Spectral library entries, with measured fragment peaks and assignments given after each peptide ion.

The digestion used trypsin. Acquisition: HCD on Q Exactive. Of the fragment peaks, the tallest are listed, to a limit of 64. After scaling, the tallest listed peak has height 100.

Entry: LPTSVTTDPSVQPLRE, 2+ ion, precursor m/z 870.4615
175.118/10
183.148/10 a2
211.143/10 b2
235.074/16
244.092/6
301.113/6
312.190/8 b3
334.141/18
367.196/8
381.212/10 b4-H2O
385.206/7 int PTSV
399.223/8 b4
400.180/15
405.179/20
414.196/6
448.220/9
456.133/11
458.204/9
468.245/10
470.300/9
474.145/9
476.215/26
480.280/21 b5-H2O
485.273/10
496.237/7
498.291/12 b5
513.265/11
514.297/25 y4
581.329/8 b6-H2O
586.328/20
593.305/19
599.338/7 b6
642.358/13 y5
702.329/7
767.383/6
785.411/40
797.410/8
800.392/6
805.450/6
806.467/12
813.917/18 y15++
815.411/26 b8
861.427/31
861.958/8
913.469/9
925.506/93 y8
960.484/9
978.461/19
979.461/34
1000.500/17
1040.534/16 y9
1051.499/6
1115.523/34
1141.574/22 y10
1151.547/7
1152.548/9
1185.598/100
1228.610/43
1242.628/57 y11
1256.636/20
1327.675/13
1341.695/19 y12
1428.721/11 y13
1529.773/12 y14
How sure: confident, 99%

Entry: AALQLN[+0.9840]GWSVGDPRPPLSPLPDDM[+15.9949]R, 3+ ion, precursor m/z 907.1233
204.133/6
211.143/4 int PL
242.149/14 int LQ
246.155/2
256.165/8 b3
258.155/3 y2-CH4SO
273.191/4
313.186/4 int ALQ
322.153/11 y2
332.192/6
367.195/3 b4-NH3
384.222/11 b4
400.228/4
405.088/3
437.178/3 y3
445.275/11
452.286/3
461.113/8
469.312/3 a5
497.307/6 b5
534.110/2
543.245/7
544.344/8
552.123/13
623.196/6
651.190/10
673.326/3
721.888/25 y13-CH4SO++
753.887/100 y13++
815.496/5
830.362/7
839.912/4 y15++
851.260/2
855.438/3 b8
856.459/3
866.407/5
889.451/3 y16++
901.455/4
932.959/10 y17++
940.402/2
944.547/6
958.428/3
1022.526/3
1023.516/3 b10-H2O
1025.999/4 y18++
1054.505/6 y19++
1073.580/8
1074.585/9
1080.025/7 y20-CH4SO++
1085.481/8
1103.527/3
1112.025/21 y20++
1136.570/4 y21-CH4SO++
1144.615/14
1145.619/16
1159.561/3 y21-H2O++
1168.567/15 y21++
1185.611/6
1224.587/3
1232.592/3 y22++
1244.685/4
1253.620/3 y11
1311.607/3
1506.764/5 y13
How sure: confident, 99%

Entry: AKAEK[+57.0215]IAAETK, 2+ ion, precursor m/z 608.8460
84.081/27 imm. K-NH3
110.071/5
129.102/100 y1-H2O
130.086/9 y1-NH3
141.102/4
143.117/6
147.112/22 y1
152.056/8
175.118/14
183.113/4 b2-NH3
186.123/7
200.139/26 b2
204.133/16
228.134/6
230.149/9 y2-H2O
232.139/8
238.093/8
244.164/18
248.159/46 y2
253.166/5 b3-H2O
258.143/7
271.177/5 b3
272.172/4
275.171/13
289.161/4
306.180/11
315.165/8 int EK[+57.0215]
331.197/9
332.194/4
333.177/5
334.174/8
338.180/8
347.168/5
357.176/4
400.219/5 b4
430.220/10
434.224/4
438.232/6
448.240/7 y4
458.731/5
462.229/6
509.281/29 y9++
519.275/14 y5
535.793/6 b10++
573.331/15 y10++
585.338/4 b5
586.340/9
590.295/8
591.280/11
592.269/4
599.848/14 precursor-H2O++
600.339/15 precursor-NH3++
600.833/5
632.357/13 y6
660.353/9
698.420/9 b6
769.451/7 b7
770.408/4
817.477/12 y7
840.496/5 b8
946.518/13 y8
969.532/21 b9
1017.552/44 y9
1070.576/6 b10
How sure: fairly confident, 90%

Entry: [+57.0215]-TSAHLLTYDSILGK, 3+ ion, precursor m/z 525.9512
110.071/29 imm. H
120.081/100
129.102/98 y1-H2O
130.065/20
130.086/20 y1-NH3
131.081/17 a1
136.075/87 imm. Y
141.065/14
143.117/38
147.112/32 y1
157.096/21
157.133/36
159.076/13 b1
159.089/14
169.133/14
171.112/23
171.149/24
173.128/19
175.118/44
185.128/39
187.071/14
191.117/15
197.128/13
199.180/22
201.123/17
204.133/41 y2
207.111/13
219.112/15
219.148/18
227.175/13
235.105/19
286.138/15
288.202/15
317.217/32 y3
332.195/14
367.196/14
372.701/19
387.197/28
454.203/21 b4
517.337/20 y5
541.294/28
555.360/34
567.288/27 b5
589.317/22
601.355/22
605.344/14
607.340/14
632.359/34 y6
633.375/24
645.856/21
649.292/21
654.378/13
665.396/22
698.449/16
703.369/41
714.274/34
720.348/22
731.880/84
765.451/18
795.424/27 y7
867.412/34
894.491/27
896.465/25 y8
938.442/14
How sure: fairly confident, 85%